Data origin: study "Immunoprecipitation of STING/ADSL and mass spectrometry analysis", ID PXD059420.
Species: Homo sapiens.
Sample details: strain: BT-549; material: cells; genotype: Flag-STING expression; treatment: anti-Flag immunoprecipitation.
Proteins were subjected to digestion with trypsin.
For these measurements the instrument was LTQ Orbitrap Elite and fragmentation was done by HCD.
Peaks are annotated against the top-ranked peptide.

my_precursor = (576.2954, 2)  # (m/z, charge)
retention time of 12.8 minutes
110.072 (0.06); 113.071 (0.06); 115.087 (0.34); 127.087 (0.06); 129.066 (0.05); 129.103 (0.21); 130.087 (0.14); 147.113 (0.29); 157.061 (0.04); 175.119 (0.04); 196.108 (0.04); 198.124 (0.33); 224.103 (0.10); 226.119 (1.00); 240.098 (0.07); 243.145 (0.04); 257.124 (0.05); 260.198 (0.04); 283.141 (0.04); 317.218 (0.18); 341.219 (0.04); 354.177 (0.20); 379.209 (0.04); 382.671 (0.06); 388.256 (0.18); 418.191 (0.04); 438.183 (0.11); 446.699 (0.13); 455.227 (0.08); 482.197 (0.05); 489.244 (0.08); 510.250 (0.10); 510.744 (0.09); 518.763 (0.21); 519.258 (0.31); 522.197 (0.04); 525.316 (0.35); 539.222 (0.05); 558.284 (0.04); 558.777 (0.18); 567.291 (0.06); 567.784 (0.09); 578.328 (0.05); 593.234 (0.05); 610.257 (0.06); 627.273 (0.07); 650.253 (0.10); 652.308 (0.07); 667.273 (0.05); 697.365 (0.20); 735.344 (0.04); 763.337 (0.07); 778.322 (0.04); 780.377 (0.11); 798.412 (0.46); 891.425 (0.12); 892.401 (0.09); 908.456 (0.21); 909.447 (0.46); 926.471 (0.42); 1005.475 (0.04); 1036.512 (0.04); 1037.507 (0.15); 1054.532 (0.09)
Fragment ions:
* 226.119 = b2
* 909.447 = y9-NH3
* 798.412 = y8
* 926.471 = y9
* 525.316 = y5
* 198.124 = a2
* 519.258 = y10-NH3^2
* 147.113 = y1
* 518.763 = y10-H2O^2
* 129.103 = y1-H2O
* 908.456 = y9-H2O
* 354.177 = b3
* 697.365 = y7
* 317.218 = y3
* 388.256 = y4
* 1037.507 = y10-NH3
* 130.087 = y1-NH3
* 446.699 = b9^2
* 438.183 = b9-NH3^2
* 892.401 = b9
* 1054.532 = y10
* 567.784 = precursor-NH3^2
* 455.227 = b4
* 627.273 = b6
* 567.291 = precursor-H2O^2
* 110.072 = imm H
* 382.671 = b7^2
* 129.066 = int. AG
* 257.124 = int. QQ
* 1005.475 = b10
* 418.191 = b8^2
* 260.198 = y2
* 379.209 = int. HAGI
* 1036.512 = y10-H2O
Top candidate: PQQTGDHAGIK
How sure: confident, 99%
Runners-up: none found
Modified residues: none | Matched intensity: 74% | Bond coverage: 9 of 10 | Observed mass: 1150.576 Da | Stretches of unproven order: G5-D6